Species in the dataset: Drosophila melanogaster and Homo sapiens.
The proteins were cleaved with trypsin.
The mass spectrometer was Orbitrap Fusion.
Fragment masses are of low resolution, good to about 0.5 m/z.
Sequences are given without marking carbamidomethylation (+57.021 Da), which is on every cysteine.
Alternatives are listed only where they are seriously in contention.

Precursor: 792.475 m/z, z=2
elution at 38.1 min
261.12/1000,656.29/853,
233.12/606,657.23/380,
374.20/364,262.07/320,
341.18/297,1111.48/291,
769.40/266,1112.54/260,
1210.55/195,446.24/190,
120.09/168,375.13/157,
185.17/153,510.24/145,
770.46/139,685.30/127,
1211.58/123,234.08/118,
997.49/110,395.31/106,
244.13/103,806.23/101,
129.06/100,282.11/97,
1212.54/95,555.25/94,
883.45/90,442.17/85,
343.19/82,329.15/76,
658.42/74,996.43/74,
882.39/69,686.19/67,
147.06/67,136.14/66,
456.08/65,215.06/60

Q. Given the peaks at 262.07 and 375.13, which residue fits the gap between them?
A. It works out to 113.06, which fits leucine or isoleucine (L/I) (residue mass 113.08).

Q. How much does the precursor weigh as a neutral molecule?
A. The neutral mass is 1582.935 Da, from (m/z − 1.00728) × 2.

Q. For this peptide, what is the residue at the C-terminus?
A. The residue is lysine (K).

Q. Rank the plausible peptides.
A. IFLVDNLLPIAIDK
Chance of being right: 99%

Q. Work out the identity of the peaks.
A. 147.06 (y1), 262.07 (y2), 375.13 (y3), 446.24 (y4), 656.29 (y6), 769.40 (y7), 882.39 (y8), 996.43 (y9), 1111.48 (y10), 1210.55 (y11), 261.12 (b2), 374.20 (b3), 129.06 (y1-H2O), 685.30 (b6-NH3), 233.12 (a2), 997.49 (a9), 244.13 (y2-H2O or b2-NH3), 120.09 (F immonium), 657.23 (y6 13C), 686.19 (b6-NH3 13C), 770.46 (y7 13C), 1211.58 (y11 13C)

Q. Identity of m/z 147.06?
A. m/z 147.06 is due to y1, that is, the last residue (K), charge 1+.

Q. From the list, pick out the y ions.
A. y1, y2, y3, y4, y6, y7, y8, y9, y10 and y11.

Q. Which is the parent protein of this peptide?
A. Exocyst complex component 8 (exo84-RA, H1UUJ5, Drosophila melanogaster), residues 621 to 634; number of other genes with the same peptide: 1.